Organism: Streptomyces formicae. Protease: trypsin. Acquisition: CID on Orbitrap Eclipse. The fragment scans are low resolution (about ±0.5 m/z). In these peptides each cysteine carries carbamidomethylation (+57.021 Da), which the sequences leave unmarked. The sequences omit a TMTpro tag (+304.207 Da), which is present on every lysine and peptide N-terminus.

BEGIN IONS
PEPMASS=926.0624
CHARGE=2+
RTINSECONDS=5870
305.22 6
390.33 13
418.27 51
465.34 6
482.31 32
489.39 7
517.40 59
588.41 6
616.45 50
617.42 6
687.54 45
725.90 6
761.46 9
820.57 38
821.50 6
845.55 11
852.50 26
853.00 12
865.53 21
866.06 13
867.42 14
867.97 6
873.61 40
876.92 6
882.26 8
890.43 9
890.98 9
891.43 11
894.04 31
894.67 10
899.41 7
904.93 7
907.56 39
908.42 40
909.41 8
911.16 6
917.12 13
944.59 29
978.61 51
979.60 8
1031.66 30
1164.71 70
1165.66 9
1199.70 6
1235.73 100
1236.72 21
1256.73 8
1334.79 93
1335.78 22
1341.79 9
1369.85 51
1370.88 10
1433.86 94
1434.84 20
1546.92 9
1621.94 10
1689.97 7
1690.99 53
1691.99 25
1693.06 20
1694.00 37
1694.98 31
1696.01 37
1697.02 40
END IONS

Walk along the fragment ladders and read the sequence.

Precursor m/z 926.0624, charge 2+, neutral mass 1850.110 Da.

Series: y; read from: C-terminus; start: water plus a proton (19.018):
y? 482.31: +463.29 = a gap that this step does not resolve
y? 820.57: +338.26 = a gap that this step does not resolve
y? 907.56: +86.99 = S
y? 978.61: +71.05 = A
y? 1164.71: +186.10 = W
y? 1235.73: +71.02 = A
y? 1334.79: +99.06 = V
y? 1433.86: +99.07 = V
Interval from the last y ion to the full peptide (MH+): 417.26 = L/I with the terminal +304.21

b ions in order from the N-terminus, measured from a proton (1.007):
b1 418.27: +417.26 = L/I with the terminal +304.21
b2 517.40: +99.13 = V
b3 616.45: +99.05 = V
b4 687.54: +71.09 = A
b5 873.61: +186.07 = W
b6 944.59: +70.98 = A
b7 1031.66: +87.07 = S
b9 1199.70: +168.04 = a gap consistent with A + P
b10 1256.73: +57.03 = G
b11 1369.85: +113.12 = L/I
Spacing between the final b ion and MH+ minus water: 463.26 = a gap that this step does not resolve

Combined: LVVAWAS<gap 168.04>GL<gap 463.29>. These steps give only the mass of each gap. Any L could be I.

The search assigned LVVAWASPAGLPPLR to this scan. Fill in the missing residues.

- PA: calculated 168.090, observed 168.04
- PPLR: calculated 463.291, observed 463.29
The peptide's calculated mass is 1850.110 Da.

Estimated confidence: secure, 99%
Assignments:
390.33: a1
418.27: b1
465.34: y4-NH3
482.31: y4
489.39: a2
517.40: b2
588.41: a3
616.45: b3
617.42: b3 isotope
687.54: b4
820.57: y8
821.50: y8 isotope
845.55: a5
873.61: b5
907.56: y9
917.12: prec-H2O++
944.59: b6
978.61: y10
979.60: y10 isotope
1031.66: b7
1164.71: y11
1165.66: y11 isotope
1199.70: b9
1235.73: y12
1236.72: y12 isotope
1256.73: b10
1334.79: y13
1335.78: y13 isotope
1369.85: b11
1370.88: b11 isotope
1433.86: y14
1434.84: y14 isotope
1546.92: b13-NH3